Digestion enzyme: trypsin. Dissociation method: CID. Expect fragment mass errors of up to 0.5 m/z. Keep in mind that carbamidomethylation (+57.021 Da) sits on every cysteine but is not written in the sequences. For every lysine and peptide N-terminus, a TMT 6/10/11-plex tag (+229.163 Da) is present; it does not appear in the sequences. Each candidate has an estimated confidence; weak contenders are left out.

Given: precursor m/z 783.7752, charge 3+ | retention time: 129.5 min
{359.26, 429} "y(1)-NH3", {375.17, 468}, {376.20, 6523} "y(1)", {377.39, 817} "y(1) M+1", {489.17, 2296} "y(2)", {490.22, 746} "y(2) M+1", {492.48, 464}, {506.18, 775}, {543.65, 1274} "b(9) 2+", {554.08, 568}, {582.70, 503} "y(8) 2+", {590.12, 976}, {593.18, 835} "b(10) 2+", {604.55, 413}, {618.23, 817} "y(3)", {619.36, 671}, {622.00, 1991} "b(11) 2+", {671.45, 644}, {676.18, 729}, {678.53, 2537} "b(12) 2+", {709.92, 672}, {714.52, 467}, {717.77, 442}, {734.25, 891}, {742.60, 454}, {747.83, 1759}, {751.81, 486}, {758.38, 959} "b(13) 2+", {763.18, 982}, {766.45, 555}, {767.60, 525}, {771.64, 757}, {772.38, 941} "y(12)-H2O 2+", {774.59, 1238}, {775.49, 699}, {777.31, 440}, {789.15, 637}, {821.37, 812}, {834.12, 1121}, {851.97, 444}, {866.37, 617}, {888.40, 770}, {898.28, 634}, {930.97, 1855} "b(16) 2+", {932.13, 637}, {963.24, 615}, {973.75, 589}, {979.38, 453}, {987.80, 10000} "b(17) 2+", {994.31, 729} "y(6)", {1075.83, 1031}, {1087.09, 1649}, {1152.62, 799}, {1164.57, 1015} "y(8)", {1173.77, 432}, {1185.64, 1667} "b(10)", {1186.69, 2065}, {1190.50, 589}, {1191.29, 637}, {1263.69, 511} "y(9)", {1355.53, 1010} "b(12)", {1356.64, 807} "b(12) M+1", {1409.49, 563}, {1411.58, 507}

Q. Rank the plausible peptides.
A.
1. LTASSVGQIVGLCSEEIK | high

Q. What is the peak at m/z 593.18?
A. At m/z 593.18: b(10) 2+, corresponding to the first 10 residues (LTASSVGQIV), charge 2+.